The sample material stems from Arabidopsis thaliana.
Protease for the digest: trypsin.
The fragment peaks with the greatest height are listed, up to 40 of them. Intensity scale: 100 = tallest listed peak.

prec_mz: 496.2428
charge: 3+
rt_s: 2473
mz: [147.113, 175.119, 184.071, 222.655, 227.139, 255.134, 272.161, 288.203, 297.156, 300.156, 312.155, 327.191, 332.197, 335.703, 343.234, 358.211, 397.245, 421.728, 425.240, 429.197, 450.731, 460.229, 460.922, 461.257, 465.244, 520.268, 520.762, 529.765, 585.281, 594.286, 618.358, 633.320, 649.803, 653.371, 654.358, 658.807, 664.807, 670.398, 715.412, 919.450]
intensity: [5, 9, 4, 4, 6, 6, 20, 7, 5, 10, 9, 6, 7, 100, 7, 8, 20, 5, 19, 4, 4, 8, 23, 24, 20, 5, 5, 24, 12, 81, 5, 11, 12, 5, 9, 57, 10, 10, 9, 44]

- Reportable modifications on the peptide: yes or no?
  Yes, the peptide bears carbamidomethylation on the N-terminus.

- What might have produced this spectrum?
  #1 [Carbamidomethyl]-LEEESGDPELRR (0.85)

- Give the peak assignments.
  335.703  y5^2+
594.286  y10^2+
658.807  y11^2+
529.765  y9^2+
465.244  y8^2+
272.161  a2
649.803  y11-18^2+
585.281  y10-18^2+
300.156  b2
670.398  y5
175.119  y1
327.191  y5-17^2+
421.728  y7^2+
653.371  y5-17
520.762  y9-18^2+
222.655  y3^2+
429.197  b3

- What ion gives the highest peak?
  At m/z 335.703 the ion is y5^2+, which denotes the last 5 residues (PELRR), charge 2+.

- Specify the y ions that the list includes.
  y1, y3, y5, y7, y8, y9, y10 and y11.

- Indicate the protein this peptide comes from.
  Transducin/WD40 repeat-like superfamily protein (TWD40-1, F4J0P2), residues 968 to 979 (shared; other genes: 6).